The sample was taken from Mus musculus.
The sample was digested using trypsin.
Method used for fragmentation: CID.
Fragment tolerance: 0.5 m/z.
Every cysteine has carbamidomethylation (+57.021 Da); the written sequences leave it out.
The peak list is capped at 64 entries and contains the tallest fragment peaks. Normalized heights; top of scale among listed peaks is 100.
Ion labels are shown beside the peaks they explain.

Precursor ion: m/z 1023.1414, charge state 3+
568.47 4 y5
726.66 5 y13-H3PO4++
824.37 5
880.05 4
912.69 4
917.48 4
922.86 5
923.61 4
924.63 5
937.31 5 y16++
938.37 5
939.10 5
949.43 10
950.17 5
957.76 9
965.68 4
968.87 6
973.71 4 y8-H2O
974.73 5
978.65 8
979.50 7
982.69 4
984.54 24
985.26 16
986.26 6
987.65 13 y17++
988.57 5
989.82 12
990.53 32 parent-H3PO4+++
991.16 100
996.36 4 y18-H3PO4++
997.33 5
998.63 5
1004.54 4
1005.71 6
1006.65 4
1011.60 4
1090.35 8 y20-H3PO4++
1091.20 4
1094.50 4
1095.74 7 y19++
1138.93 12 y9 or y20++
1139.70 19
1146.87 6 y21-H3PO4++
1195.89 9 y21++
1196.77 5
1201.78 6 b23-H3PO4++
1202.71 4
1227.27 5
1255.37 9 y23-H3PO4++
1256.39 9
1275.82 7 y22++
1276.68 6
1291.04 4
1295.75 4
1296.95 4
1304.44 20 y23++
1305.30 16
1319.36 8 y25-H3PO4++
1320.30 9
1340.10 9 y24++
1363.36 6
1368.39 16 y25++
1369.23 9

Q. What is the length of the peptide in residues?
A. 28 residues in total.

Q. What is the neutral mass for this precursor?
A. The m/z less the proton mass (1.00728), all multiplied by 3, is 3066.402 Da.

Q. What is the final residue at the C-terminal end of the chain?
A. R = arginine.

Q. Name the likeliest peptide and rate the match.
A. FGQGAGCLSTDTGEHLGLQFQQS(ph)PKPAR, good, 95%

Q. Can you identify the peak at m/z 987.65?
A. The m/z 987.65 peak is y17++, meaning the last 17 residues (TGEHLGLQFQQSPKPAR), charge 2+.

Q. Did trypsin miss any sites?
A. None present.

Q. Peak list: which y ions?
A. y5, y16, y17, y19, y21, y22, y23, y24 and y25.